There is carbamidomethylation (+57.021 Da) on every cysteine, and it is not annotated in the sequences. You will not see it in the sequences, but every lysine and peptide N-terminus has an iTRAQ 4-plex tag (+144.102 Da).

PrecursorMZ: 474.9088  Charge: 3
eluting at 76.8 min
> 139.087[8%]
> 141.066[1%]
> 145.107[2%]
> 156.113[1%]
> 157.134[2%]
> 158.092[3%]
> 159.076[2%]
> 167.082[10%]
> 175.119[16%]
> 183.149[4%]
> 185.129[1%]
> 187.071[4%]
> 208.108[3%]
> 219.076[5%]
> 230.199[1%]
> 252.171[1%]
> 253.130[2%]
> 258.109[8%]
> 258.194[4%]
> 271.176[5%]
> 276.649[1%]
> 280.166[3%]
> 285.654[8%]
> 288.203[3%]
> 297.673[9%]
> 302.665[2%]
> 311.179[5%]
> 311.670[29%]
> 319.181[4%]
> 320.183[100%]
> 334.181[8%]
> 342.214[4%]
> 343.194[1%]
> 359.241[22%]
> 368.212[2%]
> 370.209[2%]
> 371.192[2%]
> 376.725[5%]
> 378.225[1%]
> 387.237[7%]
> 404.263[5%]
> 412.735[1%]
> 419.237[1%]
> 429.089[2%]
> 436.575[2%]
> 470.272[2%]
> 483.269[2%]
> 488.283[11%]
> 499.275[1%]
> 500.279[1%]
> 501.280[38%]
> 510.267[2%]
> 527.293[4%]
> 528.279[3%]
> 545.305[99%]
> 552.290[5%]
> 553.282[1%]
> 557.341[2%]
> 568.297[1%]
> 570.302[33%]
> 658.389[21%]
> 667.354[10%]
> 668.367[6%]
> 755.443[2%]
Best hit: LENS[+79.9663]PLGEALR (99%)
Modifications: phosphorylation on S4
Chemical formula: C55[13C]3H100N16[15N]O22P
Monoisotopic mass: 1421.7037 Da
Precursor error: +0.6 ppm
Share of listed intensity explained: 57%
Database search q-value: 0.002
Residues the ladder does not order: none
Peaks accounted for: 175.12 (y1), 288.20 (y2), 359.24 (y3), 488.28 (y4), 545.31 (y5), 658.39 (y6), 755.44 (y7), 378.23 (y7(2+)), 258.19 (b1), 387.24 (b2), 501.28 (b3), 158.09 (y1-NH3), 271.18 (y2-NH3), 342.21 (y3-NH3), 470.27 (y4-H2O), 527.29 (y5-H2O), 528.28 (y5-NH3), 412.74 (y8-H3PO4(2+)), 483.27 (b3-H2O), 570.30 (b4-H3PO4), 667.35 (b5-H3PO4), 230.20 (a1), 157.13 (AL-CO internal), 159.08 (GE-CO internal), 185.13 (AL internal), 187.07 (GE internal), 258.11 (GEA internal), 371.19 (LGEA internal), 145.11 (tag ion), 668.37 (b5-H3PO4 isotope)

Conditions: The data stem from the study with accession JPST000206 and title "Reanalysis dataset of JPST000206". organism=Homo sapiens. Sample conditions: strain: HCT116; material: cells; extract: IMAC phosphopeptide enrichment; itraq mix: metastatic clone (116, 117) and non-metastatic parent clone (114, 115). Digestion protease: trypsin. For these measurements the instrument was LTQ Orbitrap Velos.